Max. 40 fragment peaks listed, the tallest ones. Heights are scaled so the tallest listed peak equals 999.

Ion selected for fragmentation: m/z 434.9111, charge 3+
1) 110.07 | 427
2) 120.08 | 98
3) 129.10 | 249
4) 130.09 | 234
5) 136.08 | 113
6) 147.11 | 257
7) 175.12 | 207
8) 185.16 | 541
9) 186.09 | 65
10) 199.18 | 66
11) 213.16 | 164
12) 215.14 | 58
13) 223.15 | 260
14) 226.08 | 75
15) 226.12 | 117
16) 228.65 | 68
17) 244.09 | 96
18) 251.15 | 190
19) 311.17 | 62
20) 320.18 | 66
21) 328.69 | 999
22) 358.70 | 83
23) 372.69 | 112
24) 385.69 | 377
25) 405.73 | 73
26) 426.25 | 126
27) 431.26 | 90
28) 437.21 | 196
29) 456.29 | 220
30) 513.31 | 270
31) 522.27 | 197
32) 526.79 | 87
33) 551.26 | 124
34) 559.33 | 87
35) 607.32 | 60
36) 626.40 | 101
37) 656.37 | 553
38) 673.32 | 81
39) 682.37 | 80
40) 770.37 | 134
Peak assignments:
Imm-H 110.07
y1-H2O 129.10
y1-NH3 130.09
y1 147.11
a2 223.15
int. EGG-H2O 226.08
int. EGG 244.09
b2 251.15
b7++ 372.69
y8++ 405.73
b8++ 437.21
b10++ 522.27
y10++ 526.79
b6 607.32
Ranked matches:
- HILEGGHELGIK 0.99
PTMs: none; Theoretical neutral mass: 1301.7092 Da; Matched intensity: 34%; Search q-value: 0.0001; Measured neutral mass: 1301.711 Da

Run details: The sample was obtained from Psylliodes chrysocephalus. The peptides come from proteins digested with trypsin. MS2 spectra: HCD, acquired on Q Exactive.